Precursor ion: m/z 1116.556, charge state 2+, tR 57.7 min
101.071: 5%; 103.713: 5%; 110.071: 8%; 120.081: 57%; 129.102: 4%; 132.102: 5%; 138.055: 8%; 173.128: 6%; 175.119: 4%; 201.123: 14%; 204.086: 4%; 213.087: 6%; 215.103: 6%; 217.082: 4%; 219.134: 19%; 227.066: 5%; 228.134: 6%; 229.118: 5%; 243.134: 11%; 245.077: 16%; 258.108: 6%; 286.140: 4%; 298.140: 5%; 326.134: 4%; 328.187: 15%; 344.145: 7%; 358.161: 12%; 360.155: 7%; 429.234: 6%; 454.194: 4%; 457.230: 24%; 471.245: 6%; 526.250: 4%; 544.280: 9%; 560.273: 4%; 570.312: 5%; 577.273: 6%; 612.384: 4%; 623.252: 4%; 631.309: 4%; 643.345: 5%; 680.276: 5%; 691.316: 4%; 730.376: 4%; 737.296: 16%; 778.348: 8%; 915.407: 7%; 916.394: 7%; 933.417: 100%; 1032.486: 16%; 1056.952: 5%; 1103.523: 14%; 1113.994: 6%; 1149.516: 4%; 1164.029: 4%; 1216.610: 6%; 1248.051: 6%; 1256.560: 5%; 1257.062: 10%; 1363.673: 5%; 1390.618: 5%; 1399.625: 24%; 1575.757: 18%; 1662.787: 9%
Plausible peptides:
1. VDLEISPDFLAVPVGGHENSH, probability 0.90
Formula: C99H150N26O33; Theoretical neutral mass: 2231.0859 Da; Bonds covered: 13 of 20; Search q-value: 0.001; Source protein: Pregnancy zone protein (Pzp, Q61838); Location: 838-858; Measured neutral mass: 2231.097 Da; Order not shown by the fragments: V1-D2, P7-D8, P13-V14, H17-H21
Fragment annotation: immonium H (110.071) | immonium F (120.081) | internal-IS-CO (173.128) | internal-IS (201.123) | internal-PD (213.087) | b2+ (215.103) | internal-DL (229.118) | internal-LE (243.134) | b3+ (328.187) | internal-DLE (358.161) | internal-PDF (360.155) | a4+ (429.234) | b4+ (457.230) | internal-DLEI (471.245) | internal-PDFLA (544.280) | b5+ (570.312) | internal-PVGGHE (577.273) | y5+ (623.252) | internal-PDFLAV (643.345) | y6+ (680.276) | y7+ (737.296) | y9-H2O+ (915.407) | y9-NH3+ (916.394) | y9+ (933.417) | y10+ (1032.486) | y11+ (1103.523) | y12+ (1216.610) | y13+ (1363.673) | y15+ (1575.757) | y16+ (1662.787)

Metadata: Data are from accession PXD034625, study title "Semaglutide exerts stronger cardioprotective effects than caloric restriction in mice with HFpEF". Organism(s): Mus musculus. Proteins from plasma digested with trypsin, peptides fractionated offline (Dionex Ultimate 3000), separated by Easy-nLC 1200 and measured on Orbitrap Exploris 480 or Q Exactive HF; DDA library runs, DIA for samples. Experimental condition: material: blood plasma. The proteins had been digested by trypsin. Spectra were acquired by HCD fragmentation.